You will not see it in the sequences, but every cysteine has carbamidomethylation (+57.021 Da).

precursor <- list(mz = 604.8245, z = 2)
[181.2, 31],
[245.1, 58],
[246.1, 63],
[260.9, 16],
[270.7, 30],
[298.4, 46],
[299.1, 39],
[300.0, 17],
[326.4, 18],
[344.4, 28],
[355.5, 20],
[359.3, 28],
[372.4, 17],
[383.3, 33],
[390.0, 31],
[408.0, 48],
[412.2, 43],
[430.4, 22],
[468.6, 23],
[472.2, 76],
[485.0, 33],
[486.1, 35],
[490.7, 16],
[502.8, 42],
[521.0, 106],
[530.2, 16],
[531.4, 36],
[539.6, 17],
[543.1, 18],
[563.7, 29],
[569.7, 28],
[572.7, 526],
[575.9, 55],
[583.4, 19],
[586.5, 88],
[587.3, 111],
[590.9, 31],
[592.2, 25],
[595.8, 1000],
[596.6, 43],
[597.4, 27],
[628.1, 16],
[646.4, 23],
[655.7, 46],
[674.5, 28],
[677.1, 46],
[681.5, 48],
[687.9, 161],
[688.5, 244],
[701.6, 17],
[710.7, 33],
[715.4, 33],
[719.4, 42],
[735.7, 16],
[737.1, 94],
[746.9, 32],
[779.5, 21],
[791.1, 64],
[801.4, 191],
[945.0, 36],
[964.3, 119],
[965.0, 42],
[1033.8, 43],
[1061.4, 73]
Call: M[Oxidation]PYITDILAR (99%)
Formula: C54H89N13O16S; Mass error: +6.1 ppm; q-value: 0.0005; From protein: Enolase (eno, A0A2T5IN80); Position in protein: 1-10; Protein's organism: Trichococcus patagoniensis; Observed mass: 1207.634 Da
Fragment ions:
[181.2, 31] <?>,
[245.1, 58] <b2>,
[246.1, 63] <y2>,
[260.9, 16] <?>,
[270.7, 30] <?>,
[298.4, 46] <?>,
[299.1, 39] <?>,
[300.0, 17] <?>,
[326.4, 18] <?>,
[344.4, 28] <?>,
[355.5, 20] <?>,
[359.3, 28] <y3>,
[372.4, 17] <?>,
[383.3, 33] <?>,
[390.0, 31] <b3-H2O>,
[408.0, 48] <b3>,
[412.2, 43] <?>,
[430.4, 22] <?>,
[468.6, 23] <?>,
[472.2, 76] <y4>,
[485.0, 33] <?>,
[486.1, 35] <?>,
[490.7, 16] <?>,
[502.8, 42] <?>,
[521.0, 106] <b4>,
[530.2, 16] <?>,
[531.4, 36] <?>,
[539.6, 17] <?>,
[543.1, 18] <?>,
[563.7, 29] <?>,
[569.7, 28] <?>,
[572.7, 526] <?>,
[575.9, 55] <?>,
[583.4, 19] <?>,
[586.5, 88] <?>,
[587.3, 111] <y5>,
[590.9, 31] <?>,
[592.2, 25] <?>,
[595.8, 1000] <precursor-H2O++>,
[596.6, 43] <?>,
[597.4, 27] <?>,
[628.1, 16] <?>,
[646.4, 23] <?>,
[655.7, 46] <?>,
[674.5, 28] <?>,
[677.1, 46] <?>,
[681.5, 48] <?>,
[687.9, 161] <?>,
[688.5, 244] <y6>,
[701.6, 17] <?>,
[710.7, 33] <?>,
[715.4, 33] <?>,
[719.4, 42] <b6-H2O>,
[735.7, 16] <?>,
[737.1, 94] <b6>,
[746.9, 32] <?>,
[779.5, 21] <?>,
[791.1, 64] <?>,
[801.4, 191] <y7>,
[945.0, 36] <?>,
[964.3, 119] <y8>,
[965.0, 42] <?>,
[1033.8, 43] <?>,
[1061.4, 73] <?>

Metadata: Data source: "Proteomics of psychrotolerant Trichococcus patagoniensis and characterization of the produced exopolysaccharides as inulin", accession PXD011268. The sample under study is from Trichococcus patagoniensis. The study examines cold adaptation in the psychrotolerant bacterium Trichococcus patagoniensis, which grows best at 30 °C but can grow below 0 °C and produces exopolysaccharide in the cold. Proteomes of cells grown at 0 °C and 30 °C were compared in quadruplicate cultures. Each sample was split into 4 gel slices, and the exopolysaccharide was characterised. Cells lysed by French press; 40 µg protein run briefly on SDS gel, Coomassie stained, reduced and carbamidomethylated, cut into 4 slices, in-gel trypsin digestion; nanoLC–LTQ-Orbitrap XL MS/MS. Recorded for this sample: strain: DSM 18806T; material: cells; treatment: growth at 0 °C; extract: French press lysate, in-gel tryptic digest; fraction: gel slice c. Enzyme used for proteolysis: trypsin. Note that fragmentation was by CID. Expect fragment mass errors of up to 0.5 m/z.